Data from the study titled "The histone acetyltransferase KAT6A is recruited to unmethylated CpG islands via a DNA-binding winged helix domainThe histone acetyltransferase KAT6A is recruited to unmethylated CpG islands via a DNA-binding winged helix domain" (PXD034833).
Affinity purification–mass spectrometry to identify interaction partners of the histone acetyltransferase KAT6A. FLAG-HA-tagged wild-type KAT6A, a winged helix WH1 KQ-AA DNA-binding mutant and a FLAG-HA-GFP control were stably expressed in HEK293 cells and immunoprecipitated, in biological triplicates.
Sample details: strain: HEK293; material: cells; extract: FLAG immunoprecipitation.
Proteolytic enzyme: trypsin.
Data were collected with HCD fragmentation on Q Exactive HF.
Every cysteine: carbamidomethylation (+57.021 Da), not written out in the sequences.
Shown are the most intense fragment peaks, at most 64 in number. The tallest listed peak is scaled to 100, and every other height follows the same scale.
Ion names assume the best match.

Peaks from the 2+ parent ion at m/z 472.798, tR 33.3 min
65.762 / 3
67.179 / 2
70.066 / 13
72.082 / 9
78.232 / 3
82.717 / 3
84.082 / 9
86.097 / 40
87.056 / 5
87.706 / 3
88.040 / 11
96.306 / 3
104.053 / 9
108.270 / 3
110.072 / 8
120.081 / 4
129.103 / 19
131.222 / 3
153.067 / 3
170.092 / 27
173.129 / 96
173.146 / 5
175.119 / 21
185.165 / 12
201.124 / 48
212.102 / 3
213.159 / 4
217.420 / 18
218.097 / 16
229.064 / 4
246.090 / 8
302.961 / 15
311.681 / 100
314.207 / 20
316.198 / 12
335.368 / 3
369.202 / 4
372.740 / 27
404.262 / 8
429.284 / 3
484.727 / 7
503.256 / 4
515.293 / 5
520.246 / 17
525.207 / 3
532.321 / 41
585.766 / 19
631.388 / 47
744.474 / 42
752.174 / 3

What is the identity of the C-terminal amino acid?
Arginine, R.

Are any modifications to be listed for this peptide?
No.

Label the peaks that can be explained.
72.082 Imm-V | 84.082 Imm-K-NH3 | 86.097 Imm-L/I | 173.129 a2 | 175.119 y1 | 185.165 internal LV-CO | 201.124 b2 | 213.159 internal LV | 314.207 b3 | 316.198 y5²⁺ | 372.740 y6²⁺ | 404.262 y3 | 429.284 y7²⁺ | 515.293 y4-NH3 | 532.321 y4 | 631.388 y5 | 744.474 y6

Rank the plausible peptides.
SLLVQTKR
How sure: confident, 99%

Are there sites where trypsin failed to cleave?
The sequence shows 1: after K7.

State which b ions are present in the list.
b2 and b3.

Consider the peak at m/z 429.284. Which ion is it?
m/z 429.284 = y7²⁺; the last 7 residues (LLVQTKR), charge 2+.

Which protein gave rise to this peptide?
Large ribosomal subunit protein uL3 (RPL3, P39023), residues 350 to 357.